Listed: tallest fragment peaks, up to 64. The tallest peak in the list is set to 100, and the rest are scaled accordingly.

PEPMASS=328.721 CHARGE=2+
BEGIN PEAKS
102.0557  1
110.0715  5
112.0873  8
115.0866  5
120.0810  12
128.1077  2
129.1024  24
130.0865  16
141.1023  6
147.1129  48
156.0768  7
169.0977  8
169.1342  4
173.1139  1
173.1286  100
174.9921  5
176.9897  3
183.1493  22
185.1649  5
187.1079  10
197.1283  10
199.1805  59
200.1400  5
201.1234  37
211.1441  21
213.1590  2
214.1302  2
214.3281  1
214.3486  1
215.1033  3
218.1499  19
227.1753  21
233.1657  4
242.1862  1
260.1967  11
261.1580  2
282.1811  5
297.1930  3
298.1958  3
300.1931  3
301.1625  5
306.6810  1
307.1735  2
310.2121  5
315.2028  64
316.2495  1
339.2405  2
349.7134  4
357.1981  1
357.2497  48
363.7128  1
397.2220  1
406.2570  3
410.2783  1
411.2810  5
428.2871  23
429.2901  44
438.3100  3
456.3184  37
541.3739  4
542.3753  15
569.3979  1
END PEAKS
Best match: LIGAAVI
Estimated confidence: very low, 30%
Could also be: n/a
Identified fragments: 199.1805 (a2+); 213.1590 (y2-H2O+); 227.1753 (b2+)

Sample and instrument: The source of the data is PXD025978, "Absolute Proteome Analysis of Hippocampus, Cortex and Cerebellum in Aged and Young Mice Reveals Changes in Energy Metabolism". The material is from Mus musculus. Recorded for this sample: strain: C57BL/10J; extract: SDS lysate, MED FASP LysC and trypsin digest. The proteins underwent trypsin digestion. The measurements used Q Exactive HF as the mass spectrometer and HCD for fragmentation.